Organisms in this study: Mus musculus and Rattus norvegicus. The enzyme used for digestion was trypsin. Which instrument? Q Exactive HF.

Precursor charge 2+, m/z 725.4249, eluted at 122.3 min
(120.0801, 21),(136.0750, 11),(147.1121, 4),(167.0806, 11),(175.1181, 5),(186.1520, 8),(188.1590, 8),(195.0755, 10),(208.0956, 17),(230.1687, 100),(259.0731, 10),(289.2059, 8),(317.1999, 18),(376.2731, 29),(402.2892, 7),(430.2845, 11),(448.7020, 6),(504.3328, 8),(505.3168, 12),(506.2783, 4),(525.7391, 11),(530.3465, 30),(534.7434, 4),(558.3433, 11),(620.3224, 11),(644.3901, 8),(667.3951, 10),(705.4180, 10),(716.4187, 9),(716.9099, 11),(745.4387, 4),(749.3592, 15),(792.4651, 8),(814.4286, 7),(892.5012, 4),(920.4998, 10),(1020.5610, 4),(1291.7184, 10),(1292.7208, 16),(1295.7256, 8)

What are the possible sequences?
#1 (+229.16)-SLQFTNPGK(+229.16): almost certain

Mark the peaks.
{"imm F": 120.08, "cleaved tag": 230.17, "a1": 289.21, "b1": 317.20, "y1": 376.27, "a2": 402.29, "b2": 430.28, "y3": 530.35, "b3": 558.34, "y4": 644.39, "b4": 705.42, "p-H2O++": 716.42, "p-NH3++": 716.91, "y5": 745.44, "y6": 892.50, "b6": 920.50, "y7": 1020.56}

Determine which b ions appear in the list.
b1, b2, b3, b4 and b6.

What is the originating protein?
ARL14 effector protein (Arl14ep, Q8BIX3, Mus musculus), residues 150 to 158 (shared; other genes: 1).